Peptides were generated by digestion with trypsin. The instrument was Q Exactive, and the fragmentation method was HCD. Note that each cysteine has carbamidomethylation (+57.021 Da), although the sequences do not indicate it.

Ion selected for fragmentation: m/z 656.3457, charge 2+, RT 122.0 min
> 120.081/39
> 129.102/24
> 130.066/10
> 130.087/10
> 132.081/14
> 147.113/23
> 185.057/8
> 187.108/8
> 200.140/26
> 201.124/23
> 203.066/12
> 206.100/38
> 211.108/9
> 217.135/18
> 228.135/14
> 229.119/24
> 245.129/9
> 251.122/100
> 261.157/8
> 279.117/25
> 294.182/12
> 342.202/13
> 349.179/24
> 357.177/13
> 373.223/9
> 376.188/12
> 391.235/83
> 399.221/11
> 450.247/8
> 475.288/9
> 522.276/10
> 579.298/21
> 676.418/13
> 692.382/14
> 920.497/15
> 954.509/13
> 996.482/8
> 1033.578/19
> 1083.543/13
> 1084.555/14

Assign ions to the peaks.
y1+ +K: 147.113
y2+ +F: 294.182
y3+ +P: 391.235
y4+ +M: 522.276
y5+ +G: 579.298
y6+ +L: 692.382
y8+ +DL: 920.497
y9+ +L: 1033.578
b2+ +MF: 279.117
y1-H2O+: 129.102
y1-NH3+: 130.087
y3-H2O+: 373.223
a2+: 251.122
LD-CO internal: 201.124
PF-CO internal: 217.135
LD internal: 229.119
PF internal: 245.129
LDL internal: 342.202
FLD internal: 376.188
Imm-F: 120.081

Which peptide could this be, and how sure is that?
MFLDLLGMPFK (secure)

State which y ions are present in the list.
y1, y2, y3, y4, y5, y6, y8 and y9.

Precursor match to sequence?
The expected m/z is 656.3456, making the error +0.1 ppm.

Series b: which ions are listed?
b2.

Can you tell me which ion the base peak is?
Identity of m/z 251.122: a2+ - the first 2 residues (MF), charge 1+, minus CO.